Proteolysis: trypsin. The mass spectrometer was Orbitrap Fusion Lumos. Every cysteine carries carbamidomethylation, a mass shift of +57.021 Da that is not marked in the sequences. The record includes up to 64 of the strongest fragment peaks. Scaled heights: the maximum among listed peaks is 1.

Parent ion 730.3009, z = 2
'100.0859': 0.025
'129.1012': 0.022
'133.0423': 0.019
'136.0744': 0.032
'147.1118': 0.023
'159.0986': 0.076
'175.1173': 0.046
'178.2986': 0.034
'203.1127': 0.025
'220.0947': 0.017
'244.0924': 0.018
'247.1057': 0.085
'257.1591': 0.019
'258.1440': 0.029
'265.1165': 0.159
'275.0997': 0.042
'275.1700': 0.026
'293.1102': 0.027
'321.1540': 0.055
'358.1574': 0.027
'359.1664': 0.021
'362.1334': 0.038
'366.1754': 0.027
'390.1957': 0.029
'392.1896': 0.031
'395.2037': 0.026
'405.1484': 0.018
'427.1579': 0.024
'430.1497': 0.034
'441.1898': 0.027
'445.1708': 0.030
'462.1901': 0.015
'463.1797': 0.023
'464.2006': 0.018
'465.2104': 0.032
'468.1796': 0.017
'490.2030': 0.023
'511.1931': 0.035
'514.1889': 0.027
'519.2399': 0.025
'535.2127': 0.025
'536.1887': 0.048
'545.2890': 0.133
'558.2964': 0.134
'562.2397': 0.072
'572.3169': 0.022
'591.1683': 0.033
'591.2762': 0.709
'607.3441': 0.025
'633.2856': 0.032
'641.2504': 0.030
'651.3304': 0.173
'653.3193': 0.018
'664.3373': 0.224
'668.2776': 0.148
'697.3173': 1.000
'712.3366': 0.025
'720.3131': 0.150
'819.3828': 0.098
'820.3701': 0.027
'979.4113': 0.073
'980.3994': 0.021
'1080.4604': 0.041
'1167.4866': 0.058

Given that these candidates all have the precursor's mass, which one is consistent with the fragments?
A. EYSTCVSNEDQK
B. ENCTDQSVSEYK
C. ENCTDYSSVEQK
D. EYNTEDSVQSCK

A (EYSTCVSNEDQK).

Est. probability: 99%
What each peak is: 129.1012 (y1-H2O), 133.0423 (immonium C(cam)), 136.0744 (immonium Y), 147.1118 (y1), 257.1591 (y2-H2O), 258.1440 (y2-NH3), 265.1165 (a2), 275.0997 (b2-H2O), 275.1700 (y2), 293.1102 (b2), 362.1334 (b3-H2O), 390.1957 (y3), 463.1797 (b4-H2O), 490.2030 (y8^2), 519.2399 (y4), 633.2856 (y5), 720.3131 (y6), 819.3828 (y7), 979.4113 (y8), 1080.4604 (y9), 1167.4866 (y10)